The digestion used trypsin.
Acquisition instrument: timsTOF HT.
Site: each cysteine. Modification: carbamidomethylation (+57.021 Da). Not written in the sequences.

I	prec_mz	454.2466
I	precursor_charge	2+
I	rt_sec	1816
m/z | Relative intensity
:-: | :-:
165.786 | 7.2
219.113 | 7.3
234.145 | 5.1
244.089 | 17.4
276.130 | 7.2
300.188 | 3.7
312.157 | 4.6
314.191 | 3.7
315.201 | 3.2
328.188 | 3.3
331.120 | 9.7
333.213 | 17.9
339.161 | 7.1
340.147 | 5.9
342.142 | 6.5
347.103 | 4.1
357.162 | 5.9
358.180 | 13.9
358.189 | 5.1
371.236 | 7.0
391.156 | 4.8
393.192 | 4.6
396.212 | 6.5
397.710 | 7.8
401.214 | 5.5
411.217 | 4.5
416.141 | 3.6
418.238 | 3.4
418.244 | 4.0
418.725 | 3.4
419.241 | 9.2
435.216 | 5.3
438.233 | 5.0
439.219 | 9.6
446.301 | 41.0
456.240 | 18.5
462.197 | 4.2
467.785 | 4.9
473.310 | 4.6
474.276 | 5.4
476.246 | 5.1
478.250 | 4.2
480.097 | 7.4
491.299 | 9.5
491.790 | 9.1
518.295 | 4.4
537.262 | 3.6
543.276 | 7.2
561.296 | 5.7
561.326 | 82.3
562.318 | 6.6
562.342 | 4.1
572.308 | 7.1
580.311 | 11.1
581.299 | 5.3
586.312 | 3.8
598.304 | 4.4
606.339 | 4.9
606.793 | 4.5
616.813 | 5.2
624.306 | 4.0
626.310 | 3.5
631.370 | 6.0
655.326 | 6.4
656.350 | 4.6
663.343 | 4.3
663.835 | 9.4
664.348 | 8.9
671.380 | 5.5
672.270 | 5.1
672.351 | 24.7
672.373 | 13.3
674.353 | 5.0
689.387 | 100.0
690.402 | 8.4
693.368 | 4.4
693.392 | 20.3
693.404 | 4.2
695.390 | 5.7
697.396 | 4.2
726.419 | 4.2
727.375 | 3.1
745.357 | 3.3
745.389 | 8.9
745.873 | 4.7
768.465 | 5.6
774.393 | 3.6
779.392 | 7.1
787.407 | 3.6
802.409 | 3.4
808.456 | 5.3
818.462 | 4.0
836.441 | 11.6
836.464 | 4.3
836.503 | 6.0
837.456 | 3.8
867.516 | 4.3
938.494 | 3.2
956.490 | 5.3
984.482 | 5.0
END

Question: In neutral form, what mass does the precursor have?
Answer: Taking the proton mass 1.00728 off the m/z and then multiplying by 2 gives 906.479 Da.

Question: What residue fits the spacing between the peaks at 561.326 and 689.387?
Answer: The two peaks differ by 128.061; this matches glutamine (Q), residue mass 128.059.

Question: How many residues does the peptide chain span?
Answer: Its length is 8 residues.

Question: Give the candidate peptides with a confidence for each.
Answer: AFQDIVSK, confident, 99%

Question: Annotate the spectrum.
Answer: 689.387 = y6, 561.326 = y5, 446.301 = y4, 672.351 = y6-NH3, 333.213 = y3, 836.441 = y7, 219.113 = b2, 671.380 = y6-H2O, 234.145 = y2, 674.353 = b6, 656.350 = b6-H2O, 462.197 = b4, 418.725 = y7^2, 328.188 = DIV internal, 315.201 = y3-H2O

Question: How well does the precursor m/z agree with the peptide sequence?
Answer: The calculated m/z comes out at 454.2478, for an error of -2.7 ppm.

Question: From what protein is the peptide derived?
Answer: Iron-sulfur cluster carrier protein (NEF87_003277, A0ABY6HVV8), residues 280 to 287.